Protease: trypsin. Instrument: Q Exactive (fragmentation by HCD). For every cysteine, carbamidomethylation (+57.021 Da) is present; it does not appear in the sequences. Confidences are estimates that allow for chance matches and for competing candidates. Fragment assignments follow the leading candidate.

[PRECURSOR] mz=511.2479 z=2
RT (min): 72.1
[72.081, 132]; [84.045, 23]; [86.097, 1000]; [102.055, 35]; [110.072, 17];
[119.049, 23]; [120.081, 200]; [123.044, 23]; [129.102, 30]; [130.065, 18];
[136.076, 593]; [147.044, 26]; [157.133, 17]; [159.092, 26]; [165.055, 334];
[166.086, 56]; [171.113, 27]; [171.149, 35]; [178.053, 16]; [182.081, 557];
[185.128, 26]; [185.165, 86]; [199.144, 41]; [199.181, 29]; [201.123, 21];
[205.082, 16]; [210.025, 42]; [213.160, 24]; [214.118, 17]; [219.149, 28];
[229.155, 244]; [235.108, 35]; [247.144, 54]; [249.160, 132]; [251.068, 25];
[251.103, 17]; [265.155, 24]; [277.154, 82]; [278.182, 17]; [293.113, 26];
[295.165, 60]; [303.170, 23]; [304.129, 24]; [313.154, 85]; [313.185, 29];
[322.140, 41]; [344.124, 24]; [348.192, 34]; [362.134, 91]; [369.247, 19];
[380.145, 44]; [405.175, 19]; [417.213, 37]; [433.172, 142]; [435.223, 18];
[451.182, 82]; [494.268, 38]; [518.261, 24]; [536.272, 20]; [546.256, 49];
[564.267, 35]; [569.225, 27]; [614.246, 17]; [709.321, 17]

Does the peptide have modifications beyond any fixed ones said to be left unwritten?
No, none to report.

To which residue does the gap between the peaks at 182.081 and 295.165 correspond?
That is a gap of 113.084, so it matches leucine or isoleucine (L/I) (residue mass 113.084).

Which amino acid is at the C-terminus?
Residue: tyrosine (Y).

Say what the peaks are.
{"imm L/I": 86.097, "imm Y": 136.076, "y1": 182.081, "b4-H2O": 433.172, "b3-H2O": 362.134, "y2-H2O": 277.154, "b4": 451.182, "y2": 295.165, "b5-H2O": 546.256, "b3": 380.145, "int SYA": 322.140, "b5": 564.267, "a1": 102.055, "int YA": 235.108, "int YAI": 348.192, "int AI": 185.128, "int SYA-H2O": 304.129, "imm E-H2O": 84.045, "a5": 536.272, "int SYAI": 435.223, "int SY": 251.103, "b6-H2O": 709.321, "int AI-CO": 157.133}

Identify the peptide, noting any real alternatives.
ESYAIYIY
Reliability: 0.98